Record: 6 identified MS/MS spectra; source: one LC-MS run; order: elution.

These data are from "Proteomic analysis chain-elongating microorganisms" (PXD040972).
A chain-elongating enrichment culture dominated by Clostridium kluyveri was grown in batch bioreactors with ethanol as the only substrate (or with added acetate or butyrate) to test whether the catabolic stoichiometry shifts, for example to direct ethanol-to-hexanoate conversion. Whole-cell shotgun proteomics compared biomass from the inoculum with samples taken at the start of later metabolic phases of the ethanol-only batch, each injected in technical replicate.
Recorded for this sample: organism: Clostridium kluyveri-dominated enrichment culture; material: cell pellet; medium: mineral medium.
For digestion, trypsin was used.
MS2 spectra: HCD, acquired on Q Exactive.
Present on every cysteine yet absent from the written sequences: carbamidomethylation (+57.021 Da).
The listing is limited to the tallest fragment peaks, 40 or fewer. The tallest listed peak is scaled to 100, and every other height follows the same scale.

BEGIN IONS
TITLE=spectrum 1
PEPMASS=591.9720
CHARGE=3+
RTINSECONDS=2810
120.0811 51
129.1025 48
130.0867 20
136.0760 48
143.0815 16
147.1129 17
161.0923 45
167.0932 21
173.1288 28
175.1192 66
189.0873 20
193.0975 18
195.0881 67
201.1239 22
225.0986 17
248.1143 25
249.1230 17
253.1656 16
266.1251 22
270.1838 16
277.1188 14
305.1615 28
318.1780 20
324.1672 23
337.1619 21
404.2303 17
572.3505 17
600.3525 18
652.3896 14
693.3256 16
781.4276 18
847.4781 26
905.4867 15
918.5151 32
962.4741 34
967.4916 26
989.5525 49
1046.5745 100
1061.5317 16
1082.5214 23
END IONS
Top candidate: TSSIVSHVTGMQVQGNK via the M+1 peak
How sure: 85%
Could also be: none of these, 15%
Modified residues: none
Observed mass: 1772.894 Da (M+1 peak)
Order not fixed by the main ion series: T1-S2, S3-V8, T9-Q14, G15-N16
Peak annotations: y1-H2O+ (129.1025) | y1-NH3+ (130.0867) | y1+ (147.1129) | a2+ (161.0923) | b2+ (189.0873) | y3+ (318.1780) | y9+ (962.4741) | b11-H2O+ (1082.5214)

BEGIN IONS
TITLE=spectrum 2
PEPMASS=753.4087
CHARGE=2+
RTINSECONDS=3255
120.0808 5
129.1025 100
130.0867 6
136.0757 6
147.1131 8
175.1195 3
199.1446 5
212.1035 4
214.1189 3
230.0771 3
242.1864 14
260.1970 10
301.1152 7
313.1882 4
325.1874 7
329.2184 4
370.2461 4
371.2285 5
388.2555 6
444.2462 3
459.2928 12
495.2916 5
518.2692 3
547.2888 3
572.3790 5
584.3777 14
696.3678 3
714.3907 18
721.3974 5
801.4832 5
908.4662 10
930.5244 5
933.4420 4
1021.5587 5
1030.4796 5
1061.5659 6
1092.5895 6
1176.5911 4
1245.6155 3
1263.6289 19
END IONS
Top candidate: LKSDMETQIAQLK via the M+1 peak
How sure: 99%
Modified residues: none
Observed mass: 1504.803 Da (M+1 peak)
Order not fixed by the main ion series: T7-Q8
Peak annotations: y1-H2O+ (129.1025) | y1-NH3+ (130.0867) | y1+ (147.1131) | b2+ (242.1864) | y2+ (260.1970) | int. QIA (313.1882) | b3+ (329.2184) | y3-H2O+ (370.2461) | y3-NH3+ (371.2285) | y3+ (388.2555) | b4+ (444.2462) | y4+ (459.2928) | y5+ (572.3790) | y12++ (696.3678) | y7+ (801.4832) | y8+ (930.5244) | b8+ (933.4420) | y9+ (1061.5659) | y10+ (1176.5911) | b11+ (1245.6155) | y11+ (1263.6289)

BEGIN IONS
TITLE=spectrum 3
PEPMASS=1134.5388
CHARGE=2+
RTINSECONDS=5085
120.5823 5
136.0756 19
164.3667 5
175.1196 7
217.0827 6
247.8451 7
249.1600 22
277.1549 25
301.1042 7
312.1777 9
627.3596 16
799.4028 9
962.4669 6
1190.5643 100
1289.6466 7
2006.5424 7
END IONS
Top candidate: YILESEENVPMYGDTTIHR via the M+1 peak
How sure: 90%
Modified residues: none
Observed mass: 2267.063 Da (M+1 peak)
Order not fixed by the main ion series: Y1-I2, L3-N8, P10-M11, G13-D14, T15-I17
Peak annotations: imm Y (136.0756) | y1+ (175.1196) | int. ES (217.0827) | a2+ (249.1600) | b2+ (277.1549) | y2+ (312.1777) | y5+ (627.3596) | y7+ (799.4028) | y8+ (962.4669) | y10+ (1190.5643) | y11+ (1289.6466)

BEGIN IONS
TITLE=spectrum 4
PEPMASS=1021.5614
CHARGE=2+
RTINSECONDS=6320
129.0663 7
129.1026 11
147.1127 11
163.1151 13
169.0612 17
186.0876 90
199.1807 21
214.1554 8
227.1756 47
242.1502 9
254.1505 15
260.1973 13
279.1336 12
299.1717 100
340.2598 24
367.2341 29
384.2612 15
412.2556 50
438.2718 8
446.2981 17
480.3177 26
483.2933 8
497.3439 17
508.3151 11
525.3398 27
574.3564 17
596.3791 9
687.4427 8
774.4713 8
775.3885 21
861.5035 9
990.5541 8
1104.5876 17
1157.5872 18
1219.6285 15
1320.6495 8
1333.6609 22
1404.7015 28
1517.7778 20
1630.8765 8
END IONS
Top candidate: GQILLLANN(deam)NESSIQSVIK
How sure: 90%
Could also be: GQILLLAN(deam)NNESSIQSVIK, 5%
Positional isomers that this scan does not fully resolve.
Modified residues: deamidation on N9
Observed mass: 2041.108 Da
Order not fixed by the main ion series: G1-Q2, S16-V17
Peak annotations under the best match: y1-H2O+ (129.1026) | y1+ (147.1127) | b2-NH3+ (169.0612) | b2+ (186.0876) | int. IL-CO (199.1807) | int. QI-CO (214.1554) | int. IL (227.1756) | int. QI (242.1502) | y2+ (260.1973) | b3+ (299.1717) | int. ILL (340.2598) | a4+ (384.2612) | b4+ (412.2556) | y4+ (446.2981) | a5+ (497.3439) | b5-NH3+ (508.3151) | b5+ (525.3398) | y5+ (574.3564) | y6+ (687.4427) | y7+ (774.4713) | y8+ (861.5035) | y9+ (990.5541) | y10+ (1104.5876) | y11+ (1219.6285) | y12+ (1333.6609) | y13+ (1404.7015) | y14+ (1517.7778) | y15+ (1630.8765)

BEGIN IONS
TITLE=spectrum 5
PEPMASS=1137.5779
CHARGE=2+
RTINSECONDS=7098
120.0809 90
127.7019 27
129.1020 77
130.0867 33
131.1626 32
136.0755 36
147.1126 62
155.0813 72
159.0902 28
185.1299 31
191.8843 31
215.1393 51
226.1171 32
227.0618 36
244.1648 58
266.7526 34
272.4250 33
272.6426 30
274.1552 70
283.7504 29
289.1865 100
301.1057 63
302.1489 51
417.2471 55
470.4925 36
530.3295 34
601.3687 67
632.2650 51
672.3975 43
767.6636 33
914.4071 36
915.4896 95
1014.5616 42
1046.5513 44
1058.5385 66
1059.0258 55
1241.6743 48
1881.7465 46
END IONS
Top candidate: GTPGFSGADLENLVNEAALQAAK via the M+1 peak
How sure: 90%
Modified residues: none
Observed mass: 2273.141 Da (M+1 peak)
Order not fixed by the main ion series: G1-E11, N12-L13, N15-E16
Peak annotations: imm F (120.0809) | y1-H2O+ (129.1020) | y1-NH3+ (130.0867) | y1+ (147.1126) | y3+ (289.1865) | int. PGF (302.1489) | y4+ (417.2471) | y5+ (530.3295) | y6+ (601.3687) | y7+ (672.3975) | y9+ (915.4896) | y10+ (1014.5616) | y12+ (1241.6743)

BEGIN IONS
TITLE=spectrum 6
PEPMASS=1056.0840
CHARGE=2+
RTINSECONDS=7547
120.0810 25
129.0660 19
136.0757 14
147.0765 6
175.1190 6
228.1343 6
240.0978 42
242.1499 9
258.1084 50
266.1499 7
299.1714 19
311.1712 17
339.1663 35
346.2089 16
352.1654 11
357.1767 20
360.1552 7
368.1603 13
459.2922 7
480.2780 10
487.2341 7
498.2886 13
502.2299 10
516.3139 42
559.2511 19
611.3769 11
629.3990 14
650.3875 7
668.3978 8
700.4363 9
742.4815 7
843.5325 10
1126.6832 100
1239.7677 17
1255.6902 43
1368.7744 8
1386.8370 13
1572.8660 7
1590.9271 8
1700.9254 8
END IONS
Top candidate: EQVYGFFIPSVTLIGIGAAK via the M+1 peak
How sure: 99%
Modified residues: none
Observed mass: 2110.153 Da (M+1 peak)
Order not fixed by the main ion series: E1-Q2, G5-F6, P9-V11, G17-K20
Peak annotations: imm F (120.0810) | int. GA (129.0660) | imm Y (136.0757) | int. QV (228.1343) | b2-H2O+ (240.0978) | int. IGA (242.1499) | b2+ (258.1084) | int. GIGA (299.1714) | b3-H2O+ (339.1663) | y4+ (346.2089) | int. GFF (352.1654) | b3+ (357.1767) | int. YGF (368.1603) | y5+ (459.2922) | int. PSVTL (498.2886) | b4-H2O+ (502.2299) | y6+ (516.3139) | b5-H2O+ (559.2511) | y13-H2O++ (611.3769) | y7+ (629.3990) | y8+ (742.4815) | y9+ (843.5325) | y12+ (1126.6832) | y13+ (1239.7677) | y14+ (1386.8370) | y16+ (1590.9271)